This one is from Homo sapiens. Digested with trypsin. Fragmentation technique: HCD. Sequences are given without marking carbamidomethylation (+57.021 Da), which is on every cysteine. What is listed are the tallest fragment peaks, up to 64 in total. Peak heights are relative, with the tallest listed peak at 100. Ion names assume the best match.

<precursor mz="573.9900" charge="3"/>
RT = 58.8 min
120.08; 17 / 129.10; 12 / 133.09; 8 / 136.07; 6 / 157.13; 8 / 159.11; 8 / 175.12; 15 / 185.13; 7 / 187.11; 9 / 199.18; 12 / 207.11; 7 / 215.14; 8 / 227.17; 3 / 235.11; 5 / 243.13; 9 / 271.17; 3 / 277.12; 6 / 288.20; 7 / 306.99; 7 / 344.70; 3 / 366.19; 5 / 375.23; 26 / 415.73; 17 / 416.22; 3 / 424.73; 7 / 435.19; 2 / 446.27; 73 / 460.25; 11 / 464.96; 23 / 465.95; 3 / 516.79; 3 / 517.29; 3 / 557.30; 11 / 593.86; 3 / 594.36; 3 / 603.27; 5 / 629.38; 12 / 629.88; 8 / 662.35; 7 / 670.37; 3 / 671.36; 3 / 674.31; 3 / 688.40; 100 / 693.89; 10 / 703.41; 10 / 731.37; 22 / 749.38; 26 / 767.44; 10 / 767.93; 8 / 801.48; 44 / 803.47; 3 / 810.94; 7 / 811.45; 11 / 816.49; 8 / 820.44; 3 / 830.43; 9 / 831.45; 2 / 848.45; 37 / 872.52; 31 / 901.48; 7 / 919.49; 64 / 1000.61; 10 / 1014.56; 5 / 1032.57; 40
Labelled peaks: 175.12 (y1), 288.20 (y2), 375.23 (y3), 446.27 (y4), 688.40 (y6), 344.70 (y6 2+), 801.48 (y7), 872.52 (y8), 662.35 (b6), 749.38 (b7), 848.45 (b8), 424.73 (b8 2+), 919.49 (b9), 460.25 (b9 2+), 1032.57 (b10), 516.79 (b10 2+), 271.17 (y2-NH3), 557.30 (y5-H2O), 731.37 (b7-H2O), 366.19 (b7-H2O 2+), 830.43 (b8-H2O), 415.73 (b8-H2O 2+), 901.48 (b9-H2O), 1014.56 (b10-H2O), 157.13 (internal-AL-CO), 159.11 (internal-VS-CO), 185.13 (internal-AL), 187.11 (internal-VS), 199.18 (internal-LL-CO), 207.11 (internal-SF-CO), 215.14 (internal-LE-CO), 227.17 (internal-LL), 235.11 (internal-SF), 243.13 (internal-LE), 277.12 (internal-FE), 435.19 (internal-SFEA), 120.08 (imm F), 517.29 (b10 2+ isotope)
Peptide call: KVSFEASVALLEASLR
Chance of being right: 99%
Calculated monoisotopic mass: 1718.9567 Da | Precursor mass error: -4.9 ppm | Explained intensity: 79% | Cleavages seen: 9 of 15 | From protein: Protein phosphatase 1 regulatory inhibitor subunit 16B (PPP1R16B, Q96T49) | Order taken from the database: K1-A6, L11-E12